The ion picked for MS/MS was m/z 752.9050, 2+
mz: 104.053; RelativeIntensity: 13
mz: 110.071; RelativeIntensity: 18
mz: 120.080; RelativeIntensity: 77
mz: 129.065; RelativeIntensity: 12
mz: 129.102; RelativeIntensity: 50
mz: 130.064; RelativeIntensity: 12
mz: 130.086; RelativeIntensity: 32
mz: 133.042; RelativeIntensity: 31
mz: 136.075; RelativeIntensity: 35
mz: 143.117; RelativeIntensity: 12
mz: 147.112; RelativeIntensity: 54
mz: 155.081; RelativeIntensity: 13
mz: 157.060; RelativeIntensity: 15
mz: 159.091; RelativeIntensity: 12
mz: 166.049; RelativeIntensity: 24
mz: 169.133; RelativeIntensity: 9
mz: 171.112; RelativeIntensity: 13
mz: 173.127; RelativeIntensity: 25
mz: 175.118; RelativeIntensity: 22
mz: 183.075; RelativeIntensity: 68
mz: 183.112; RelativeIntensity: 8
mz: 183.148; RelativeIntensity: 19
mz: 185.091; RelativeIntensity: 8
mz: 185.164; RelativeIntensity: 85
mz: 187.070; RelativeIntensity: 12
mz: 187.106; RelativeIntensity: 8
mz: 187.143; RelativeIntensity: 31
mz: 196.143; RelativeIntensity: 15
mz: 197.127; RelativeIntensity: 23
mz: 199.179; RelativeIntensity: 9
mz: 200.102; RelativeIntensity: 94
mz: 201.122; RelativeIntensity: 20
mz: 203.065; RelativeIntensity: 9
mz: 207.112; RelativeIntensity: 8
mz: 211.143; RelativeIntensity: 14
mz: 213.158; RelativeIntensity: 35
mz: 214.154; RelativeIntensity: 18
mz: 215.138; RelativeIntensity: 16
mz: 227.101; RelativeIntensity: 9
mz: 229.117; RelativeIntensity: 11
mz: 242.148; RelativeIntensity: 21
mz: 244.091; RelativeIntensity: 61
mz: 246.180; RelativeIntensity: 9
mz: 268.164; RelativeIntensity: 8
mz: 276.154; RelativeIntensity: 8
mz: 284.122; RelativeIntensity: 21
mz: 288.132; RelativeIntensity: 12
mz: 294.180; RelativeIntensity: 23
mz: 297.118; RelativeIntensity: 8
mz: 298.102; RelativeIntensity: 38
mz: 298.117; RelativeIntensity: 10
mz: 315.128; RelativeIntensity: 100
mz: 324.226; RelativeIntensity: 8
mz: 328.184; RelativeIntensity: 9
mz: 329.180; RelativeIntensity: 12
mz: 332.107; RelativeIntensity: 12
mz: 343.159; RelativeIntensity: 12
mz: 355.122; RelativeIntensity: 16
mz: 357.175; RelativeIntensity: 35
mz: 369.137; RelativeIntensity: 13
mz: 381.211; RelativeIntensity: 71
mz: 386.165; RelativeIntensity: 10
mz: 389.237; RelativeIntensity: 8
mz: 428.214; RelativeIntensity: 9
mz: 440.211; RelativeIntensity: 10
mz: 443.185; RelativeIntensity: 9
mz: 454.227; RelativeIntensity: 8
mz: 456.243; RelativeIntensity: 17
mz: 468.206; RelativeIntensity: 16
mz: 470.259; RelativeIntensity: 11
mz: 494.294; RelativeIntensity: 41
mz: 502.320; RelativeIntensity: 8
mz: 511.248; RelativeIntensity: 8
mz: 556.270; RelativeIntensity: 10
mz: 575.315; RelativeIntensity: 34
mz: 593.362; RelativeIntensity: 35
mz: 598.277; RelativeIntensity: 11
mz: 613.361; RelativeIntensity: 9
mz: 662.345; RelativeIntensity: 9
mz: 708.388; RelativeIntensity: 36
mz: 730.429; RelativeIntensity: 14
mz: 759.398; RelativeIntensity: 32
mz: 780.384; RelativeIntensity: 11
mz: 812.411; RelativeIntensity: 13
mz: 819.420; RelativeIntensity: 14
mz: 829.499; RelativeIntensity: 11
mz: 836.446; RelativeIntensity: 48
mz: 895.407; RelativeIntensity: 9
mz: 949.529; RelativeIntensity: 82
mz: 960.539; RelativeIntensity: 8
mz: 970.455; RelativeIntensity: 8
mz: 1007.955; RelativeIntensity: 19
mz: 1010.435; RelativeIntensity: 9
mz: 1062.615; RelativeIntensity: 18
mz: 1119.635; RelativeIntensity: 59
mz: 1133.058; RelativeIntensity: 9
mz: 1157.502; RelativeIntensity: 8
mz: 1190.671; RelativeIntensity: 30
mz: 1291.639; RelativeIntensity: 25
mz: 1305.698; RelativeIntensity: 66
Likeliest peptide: AQDAGLLQDVISFK [99%]
PTMs: none | Calculated mass: 1503.7933 Da | Precursor mass error: +1.4 ppm | Matched intensity: 66% | Bond coverage: 12 of 13 | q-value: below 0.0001 | Taxon: Sparus aurata | Observed mass: 1503.795 Da | Residues the ladder does not order: A1-Q2
Peak annotations:
  147.11 y1
  294.18 y2
  381.21 y3
  494.29 y4
  593.36 y5
  708.39 y6
  836.45 y7
  949.53 y8
  1062.62 y9
  1119.64 y10
  1190.67 y11
  1305.70 y12
  200.10 b2
  315.13 b3
  386.17 b4
  443.19 b5
  556.27 b6
  129.10 y1-H2O
  130.09 y1-NH3
  819.42 y7-NH3
  183.08 b2-NH3
  297.12 b3-H2O
  298.10 b3-NH3
  369.14 b4-NH3
  780.38 b8-NH3
  895.41 b9-NH3
  129.07 AG internal
  143.12 GL-CO internal
  171.11 GL internal
  173.13 IS-CO internal
  183.11 IS-H2O internal
  185.16 VI-CO internal
  187.07 DA internal
  201.12 IS internal
  213.16 VI internal
  214.15 LQ-CO internal
  242.15 LQ internal
  244.09 QD internal
  328.18 DVI internal
  343.16 QDV internal
  357.18 LQD internal
  456.24 LQDV internal
  470.26 LLQD internal
  120.08 immonium F

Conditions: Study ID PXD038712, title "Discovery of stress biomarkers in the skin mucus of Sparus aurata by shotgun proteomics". The sample material stems from Sparus aurata. Sample details: material: skin mucus; treatment: hypoxia. Proteins were proteolysed with trypsin. The instrument was Q Exactive.